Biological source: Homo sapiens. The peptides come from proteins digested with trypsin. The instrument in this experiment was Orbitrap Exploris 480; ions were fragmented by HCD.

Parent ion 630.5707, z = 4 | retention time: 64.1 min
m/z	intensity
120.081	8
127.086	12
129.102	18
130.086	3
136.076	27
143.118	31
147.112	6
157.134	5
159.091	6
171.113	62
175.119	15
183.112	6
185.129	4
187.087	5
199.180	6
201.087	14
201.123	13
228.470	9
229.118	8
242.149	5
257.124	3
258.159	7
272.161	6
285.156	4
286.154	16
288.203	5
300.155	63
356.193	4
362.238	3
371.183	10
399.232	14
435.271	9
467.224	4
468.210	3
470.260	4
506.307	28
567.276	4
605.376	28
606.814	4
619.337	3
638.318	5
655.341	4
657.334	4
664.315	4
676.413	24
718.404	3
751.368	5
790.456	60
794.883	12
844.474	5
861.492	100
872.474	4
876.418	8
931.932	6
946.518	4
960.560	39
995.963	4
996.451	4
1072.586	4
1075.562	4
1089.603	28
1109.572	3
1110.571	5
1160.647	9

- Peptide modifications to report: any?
  No, none.

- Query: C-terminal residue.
  Lysine [K].

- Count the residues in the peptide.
  It has 21 residues.

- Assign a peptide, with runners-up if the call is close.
  VWLLQQYSGMTHEDIVQESKK [very high, 99%]

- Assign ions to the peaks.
  147.112 y1, 362.238 y3, 619.337 y5, 718.404 y6, 946.518 y8, 606.814 y10++, 657.334 y11++, 751.368 y13++, 794.883 y14++, 876.418 y15++, 286.154 b2, 1075.562 b9, 129.102 y1-H2O, 130.086 y1-NH3, 931.932 y16-NH3++, 995.963 y17-NH3++, 258.159 a2, 136.076 imm(Y), 159.091 imm(W)
Apparently also in the isolation window: VAEVANAVAFIR (2+), giving 171.113 b2, 175.119 y1, 288.203 y2, 300.155 b3, 435.271 y3, 470.260 b5, 506.307 y4, 605.376 y5, 655.341 b7, 676.413 y6, 790.456 y7, 861.492 y8, 960.560 y9, 1089.603 y10, 1160.647 y11